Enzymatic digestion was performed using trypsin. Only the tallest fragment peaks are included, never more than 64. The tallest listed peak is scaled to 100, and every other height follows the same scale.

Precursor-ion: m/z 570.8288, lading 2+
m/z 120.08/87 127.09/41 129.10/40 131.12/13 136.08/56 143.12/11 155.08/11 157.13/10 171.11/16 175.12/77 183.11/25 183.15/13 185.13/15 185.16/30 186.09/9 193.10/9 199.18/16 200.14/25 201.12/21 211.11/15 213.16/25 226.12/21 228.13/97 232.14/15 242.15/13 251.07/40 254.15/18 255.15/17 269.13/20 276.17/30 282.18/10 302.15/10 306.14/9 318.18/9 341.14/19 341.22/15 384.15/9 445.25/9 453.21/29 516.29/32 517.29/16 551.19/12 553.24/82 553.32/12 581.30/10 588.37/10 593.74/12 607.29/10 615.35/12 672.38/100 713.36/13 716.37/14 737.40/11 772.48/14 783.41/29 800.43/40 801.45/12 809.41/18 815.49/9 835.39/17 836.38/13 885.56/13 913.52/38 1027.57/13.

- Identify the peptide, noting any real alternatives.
  INLQGVANVGR
Posterior probability: 0.99
Could also be: -

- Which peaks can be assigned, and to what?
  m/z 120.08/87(none) 127.09/41(none) 129.10/40(none) 131.12/13(none) 136.08/56(none) 143.12/11(none) 155.08/11(none) 157.13/10(none) 171.11/16(none) 175.12/77(y1) 183.11/25(none) 183.15/13(none) 185.13/15(none) 185.16/30(none) 186.09/9(none) 193.10/9(none) 199.18/16(none) 200.14/25(a2) 201.12/21(none) 211.11/15(b2-NH3) 213.16/25(none) 226.12/21(none) 228.13/97(b2) 232.14/15(y2) 242.15/13(none) 251.07/40(none) 254.15/18(none) 255.15/17(none) 269.13/20(none) 276.17/30(none) 282.18/10(none) 302.15/10(none) 306.14/9(none) 318.18/9(none) 341.14/19(none) 341.22/15(b3) 384.15/9(none) 445.25/9(y4) 453.21/29(none) 516.29/32(y5) 517.29/16(none) 551.19/12(none) 553.24/82(none) 553.32/12(none) 581.30/10(none) 588.37/10(none) 593.74/12(none) 607.29/10(none) 615.35/12(y6) 672.38/100(y7) 713.36/13(none) 716.37/14(none) 737.40/11(none) 772.48/14(none) 783.41/29(y8-NH3) 800.43/40(y8) 801.45/12(none) 809.41/18(none) 815.49/9(none) 835.39/17(none) 836.38/13(none) 885.56/13(none) 913.52/38(y9) 1027.57/13(y10).

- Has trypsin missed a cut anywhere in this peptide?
  None present.

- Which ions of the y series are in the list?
  y1, y2, y4, y5, y6, y7, y8, y9 and y10.